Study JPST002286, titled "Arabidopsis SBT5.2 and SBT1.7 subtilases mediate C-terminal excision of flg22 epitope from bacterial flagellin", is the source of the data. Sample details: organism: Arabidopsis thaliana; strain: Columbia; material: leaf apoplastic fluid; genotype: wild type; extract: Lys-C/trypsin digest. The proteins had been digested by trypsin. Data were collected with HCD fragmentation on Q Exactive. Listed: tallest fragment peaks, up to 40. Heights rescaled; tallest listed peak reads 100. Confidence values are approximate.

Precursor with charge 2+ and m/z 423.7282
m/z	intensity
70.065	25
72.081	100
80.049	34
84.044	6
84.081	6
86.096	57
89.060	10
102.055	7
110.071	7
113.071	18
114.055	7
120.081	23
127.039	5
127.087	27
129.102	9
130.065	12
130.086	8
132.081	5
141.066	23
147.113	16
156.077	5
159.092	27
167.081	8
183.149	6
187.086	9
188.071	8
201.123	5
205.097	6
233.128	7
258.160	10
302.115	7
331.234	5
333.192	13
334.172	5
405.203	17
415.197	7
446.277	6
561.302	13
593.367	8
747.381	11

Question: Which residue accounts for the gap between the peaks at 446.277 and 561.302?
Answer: The residue matching the gap of 115.025 is aspartate (D), residue mass 115.027.

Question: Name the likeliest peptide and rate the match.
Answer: VWDITGR
Certainty: secure
Alternatives: n/a

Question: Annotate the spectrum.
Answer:
y(3) 333.192
y(4) 446.277
y(5) 561.302
y(6) 747.381
a(2) 258.160
int. WD 302.115
int. WDI 415.197
V immonium 72.081
L/I immonium 86.096
W immonium 159.092